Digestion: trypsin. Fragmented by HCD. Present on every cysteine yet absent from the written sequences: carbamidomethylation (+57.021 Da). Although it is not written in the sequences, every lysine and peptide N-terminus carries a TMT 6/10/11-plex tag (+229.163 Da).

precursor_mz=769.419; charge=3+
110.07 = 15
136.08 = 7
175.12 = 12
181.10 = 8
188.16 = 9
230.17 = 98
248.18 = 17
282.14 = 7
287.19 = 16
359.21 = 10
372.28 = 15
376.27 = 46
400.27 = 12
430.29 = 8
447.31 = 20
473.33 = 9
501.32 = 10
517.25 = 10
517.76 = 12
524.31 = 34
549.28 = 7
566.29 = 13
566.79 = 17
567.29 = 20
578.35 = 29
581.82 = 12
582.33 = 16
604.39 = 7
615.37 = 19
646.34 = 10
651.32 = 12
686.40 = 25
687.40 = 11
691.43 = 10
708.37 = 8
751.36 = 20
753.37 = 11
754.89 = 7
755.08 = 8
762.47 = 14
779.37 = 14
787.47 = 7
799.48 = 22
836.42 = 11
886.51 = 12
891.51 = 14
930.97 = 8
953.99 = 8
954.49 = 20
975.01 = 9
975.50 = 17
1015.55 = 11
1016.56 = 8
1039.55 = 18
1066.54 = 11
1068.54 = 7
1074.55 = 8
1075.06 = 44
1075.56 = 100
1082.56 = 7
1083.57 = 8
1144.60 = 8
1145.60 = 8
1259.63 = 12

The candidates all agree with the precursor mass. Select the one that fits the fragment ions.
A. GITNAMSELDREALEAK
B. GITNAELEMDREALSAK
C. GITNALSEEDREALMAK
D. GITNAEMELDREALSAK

Answer: C, GITNALSEEDREALMAK.

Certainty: 99%
Ion assignments:
whole tag: 230.17
b1+: 287.19
a2+: 372.28
y1+: 376.27
b2+: 400.27
y2-NH3+: 430.29
y2+: 447.31
a3+: 473.33
b3+: 501.32
y7++: 524.31
y3+: 578.35
y8++: 581.82
y8++ isotope: 582.33
b4+: 615.37
y9++: 646.34
b5+: 686.40
y4+: 691.43
b11++: 708.37
y5+: 762.47
b6+: 799.48
b7+: 886.51
y6+: 891.51
y15++: 953.99
b8+: 1015.55
b9+: 1144.60
y8-NH3+: 1145.60
b10+: 1259.63